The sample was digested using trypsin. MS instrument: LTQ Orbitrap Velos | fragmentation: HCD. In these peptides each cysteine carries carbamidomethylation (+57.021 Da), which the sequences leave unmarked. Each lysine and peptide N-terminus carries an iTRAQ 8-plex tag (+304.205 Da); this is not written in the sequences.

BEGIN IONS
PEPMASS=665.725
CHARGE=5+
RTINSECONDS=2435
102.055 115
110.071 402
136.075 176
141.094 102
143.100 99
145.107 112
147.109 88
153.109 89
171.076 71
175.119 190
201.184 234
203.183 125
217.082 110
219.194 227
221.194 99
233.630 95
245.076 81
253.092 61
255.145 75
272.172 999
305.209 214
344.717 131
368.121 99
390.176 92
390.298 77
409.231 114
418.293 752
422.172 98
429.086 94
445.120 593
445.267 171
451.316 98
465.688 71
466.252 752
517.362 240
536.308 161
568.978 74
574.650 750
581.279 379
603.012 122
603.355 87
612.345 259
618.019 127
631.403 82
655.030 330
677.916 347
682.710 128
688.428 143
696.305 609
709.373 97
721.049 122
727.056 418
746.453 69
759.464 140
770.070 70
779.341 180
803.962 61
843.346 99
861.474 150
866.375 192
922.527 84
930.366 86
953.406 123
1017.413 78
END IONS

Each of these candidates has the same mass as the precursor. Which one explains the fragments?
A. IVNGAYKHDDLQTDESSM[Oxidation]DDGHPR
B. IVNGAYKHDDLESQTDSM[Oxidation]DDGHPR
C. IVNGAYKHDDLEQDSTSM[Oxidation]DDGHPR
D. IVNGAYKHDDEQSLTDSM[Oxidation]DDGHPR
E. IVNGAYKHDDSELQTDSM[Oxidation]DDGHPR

Candidate A. Matched ions (b and y): 28 for A, 25 for B, 24 for C, 24 for D and 24 for E.

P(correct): 99%
Fragment annotation:
  272.172 y2+
  466.252 y4+
  418.293 b1+
  574.650 b10+++
  696.305 y6+
  727.056 b14+++
  110.071 H immonium
  581.279 y5+
  677.916 b7++
  655.030 b12+++
  612.345 b11+++
  517.362 b2+
  305.209 whole tag
  866.375 y8-CH4SO+
  175.119 y1+
  779.341 y7-CH4SO+
  136.075 Y immonium
  536.308 b9+++
  861.474 b10++
  688.428 b4+
  759.464 b5+
  953.406 y9-CH4SO+
  102.055 E immonium
  409.231 y3+
  217.082 int. TD
  368.121 int. HDD
  843.346 y7+
  422.172 y7++
  233.630 y4++
  390.176 y7-CH4SO++
  930.366 y8+
  922.527 b6+
  631.403 b3+
  245.076 int. DE
  1017.413 y9+
  390.298 a1+
  255.145 y2-NH3+
  465.688 y8++
  770.070 b15+++
  746.453 b8++
  803.962 b9++
  253.092 int. HD